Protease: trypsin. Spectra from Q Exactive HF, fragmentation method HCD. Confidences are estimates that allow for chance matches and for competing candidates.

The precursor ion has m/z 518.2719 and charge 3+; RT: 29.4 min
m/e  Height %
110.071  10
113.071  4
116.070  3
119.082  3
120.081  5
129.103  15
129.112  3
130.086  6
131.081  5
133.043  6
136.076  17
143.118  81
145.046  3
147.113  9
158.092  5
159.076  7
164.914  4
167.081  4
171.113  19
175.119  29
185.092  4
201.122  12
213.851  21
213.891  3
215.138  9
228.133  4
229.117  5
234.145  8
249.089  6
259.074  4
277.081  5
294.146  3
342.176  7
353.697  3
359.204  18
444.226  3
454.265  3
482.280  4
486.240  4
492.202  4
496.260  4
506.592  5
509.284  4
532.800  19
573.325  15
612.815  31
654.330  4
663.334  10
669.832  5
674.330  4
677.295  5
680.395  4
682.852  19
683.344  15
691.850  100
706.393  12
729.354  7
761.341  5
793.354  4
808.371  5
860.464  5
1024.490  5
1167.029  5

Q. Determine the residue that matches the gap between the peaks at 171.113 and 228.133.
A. The gap amounts to 57.020; the matching residue is glycine (G) at residue mass 57.021.

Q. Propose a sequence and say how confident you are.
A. GLGTC(cam)TTRPIHPSR
How sure: near certain, 99%

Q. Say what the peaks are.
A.
ion	m/z
imm H	110.07
imm R	129.11
int(GT-CO)	131.08
imm C(cam)	133.04
a2+	143.12
y1-NH3+	158.09
int(GT)	159.08
int(PS-H2O)	167.08
b2+	171.11
y1+	175.12
int(PS)	185.09
b3+	228.13
y3-NH3+	342.18
y6++	353.70
y3+	359.20
y8++	482.28
y4+	496.26
y9++	532.80
y10++	612.82
y11-H2O++	654.33
y11++	663.33
y12-H2O++	682.85
y12-NH3++	683.34
y12++	691.85
y6+	706.39

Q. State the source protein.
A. NIF3-like protein 1 (Nif3l1, Q9EQ80, Mus musculus), residues 143 to 156; the same sequence is also encoded elsewhere (other genes: 1).